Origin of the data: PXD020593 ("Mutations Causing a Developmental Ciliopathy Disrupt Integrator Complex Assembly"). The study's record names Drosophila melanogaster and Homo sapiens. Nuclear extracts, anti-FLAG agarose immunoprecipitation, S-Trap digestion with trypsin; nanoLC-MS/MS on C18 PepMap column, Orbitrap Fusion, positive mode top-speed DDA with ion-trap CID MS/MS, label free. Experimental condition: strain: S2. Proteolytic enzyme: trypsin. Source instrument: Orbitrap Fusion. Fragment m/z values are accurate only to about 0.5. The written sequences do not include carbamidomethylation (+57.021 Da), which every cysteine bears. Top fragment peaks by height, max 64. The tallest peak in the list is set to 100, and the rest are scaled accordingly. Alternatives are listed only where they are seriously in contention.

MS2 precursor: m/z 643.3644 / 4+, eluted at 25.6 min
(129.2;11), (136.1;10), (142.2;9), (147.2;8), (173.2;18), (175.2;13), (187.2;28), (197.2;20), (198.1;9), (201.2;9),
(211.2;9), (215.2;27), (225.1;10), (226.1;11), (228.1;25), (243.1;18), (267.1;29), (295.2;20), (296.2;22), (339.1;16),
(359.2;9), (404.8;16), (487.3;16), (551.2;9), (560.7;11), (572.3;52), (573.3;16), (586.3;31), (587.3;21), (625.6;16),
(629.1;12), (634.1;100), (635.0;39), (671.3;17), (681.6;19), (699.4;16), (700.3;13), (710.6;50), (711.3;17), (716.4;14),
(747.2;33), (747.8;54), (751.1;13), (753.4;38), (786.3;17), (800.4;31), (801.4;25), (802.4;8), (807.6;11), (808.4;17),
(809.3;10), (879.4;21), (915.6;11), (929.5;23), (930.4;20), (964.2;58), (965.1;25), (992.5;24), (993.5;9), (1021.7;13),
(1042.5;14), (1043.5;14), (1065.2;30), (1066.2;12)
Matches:
#1 LTVQSDPSEIGRPLAVVHVPSLGAK: 0.99
Modifications: none; Molecular formula: C114H192N32O35; Share of listed intensity explained: 47%; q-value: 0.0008; Protein match: Mediator of RNA polymerase II transcription subunit 14 (MED14, Q9W0P8); Organism: Drosophila melanogaster; Observed mass: 2569.428 Da; Residues the ladder does not order: L1-T2, S8-E9, G11-L14, A15-V17, P20-A24
Matched peaks: 147.2 y1, 187.2 a2, 197.2 b2-H2O, 201.2 y2-NH3, 215.2 b2, 296.2 b3-H2O, 404.8 y8^2+, 572.3 y6, 573.3 y6 M+1, 634.1 b18^3+, 671.3 y7, 710.6 y21^3+, 747.8 b14^2+, 751.1 y15^2+, 753.4 y22^3+, 786.3 y23^3+, 807.6 y16^2+, 808.4 y8, 809.3 y8 M+1, 915.6 y18^2+, 964.2 y19^2+, 1021.7 y20^2+, 1065.2 y21^2+